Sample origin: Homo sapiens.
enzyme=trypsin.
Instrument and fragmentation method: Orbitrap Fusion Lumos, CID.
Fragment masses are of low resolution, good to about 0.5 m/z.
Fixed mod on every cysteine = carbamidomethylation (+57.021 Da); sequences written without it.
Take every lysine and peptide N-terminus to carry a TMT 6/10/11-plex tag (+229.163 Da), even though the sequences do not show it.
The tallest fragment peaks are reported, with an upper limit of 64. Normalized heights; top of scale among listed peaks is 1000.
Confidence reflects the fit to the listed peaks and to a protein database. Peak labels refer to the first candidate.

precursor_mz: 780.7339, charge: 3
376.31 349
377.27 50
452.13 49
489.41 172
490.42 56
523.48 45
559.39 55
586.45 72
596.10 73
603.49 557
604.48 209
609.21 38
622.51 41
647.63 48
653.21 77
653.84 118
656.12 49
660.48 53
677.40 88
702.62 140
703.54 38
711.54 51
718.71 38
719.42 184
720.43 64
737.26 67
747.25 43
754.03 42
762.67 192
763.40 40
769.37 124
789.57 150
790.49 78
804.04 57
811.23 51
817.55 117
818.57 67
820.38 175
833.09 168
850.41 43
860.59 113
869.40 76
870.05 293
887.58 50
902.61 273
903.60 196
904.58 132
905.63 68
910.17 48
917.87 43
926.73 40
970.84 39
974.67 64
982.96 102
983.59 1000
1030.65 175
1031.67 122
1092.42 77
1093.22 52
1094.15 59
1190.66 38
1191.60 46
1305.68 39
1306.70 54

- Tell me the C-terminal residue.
  Residue: lysine (K).

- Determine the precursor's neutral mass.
  It comes to 2339.180 Da, via (m/z − 1.00728) × 3.

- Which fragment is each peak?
  376.31 is y(1), 489.41 is y(2), 603.49 is y(3), 702.62 is y(4), 817.55 is y(5), 904.58 is y(6), 656.12 is y(9)^2+, 559.39 is b(3), 660.48 is b(4), 789.57 is b(5), 902.61 is b(6), 1030.65 is b(7), 1190.66 is b(8), 1305.68 is b(9), 762.67 is b(11)^2+, 982.96 is b(15)^2+, 586.45 is y(3)-17, 887.58 is y(6)-17, 860.59 is b(13)-18^2+, 377.27 is y(1) 13C, 490.42 is y(2) 13C, 604.48 is y(3) 13C, 703.54 is y(4) 13C, 790.49 is b(5) 13C, 818.57 is y(5) 13C, 903.60 is b(6) 13C, 905.63 is y(6) 13C, 1031.67 is b(7) 13C

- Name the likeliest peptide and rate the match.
  TDLTEIQCDMSDVNLK (confident, 99%)

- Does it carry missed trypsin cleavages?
  No missed sites.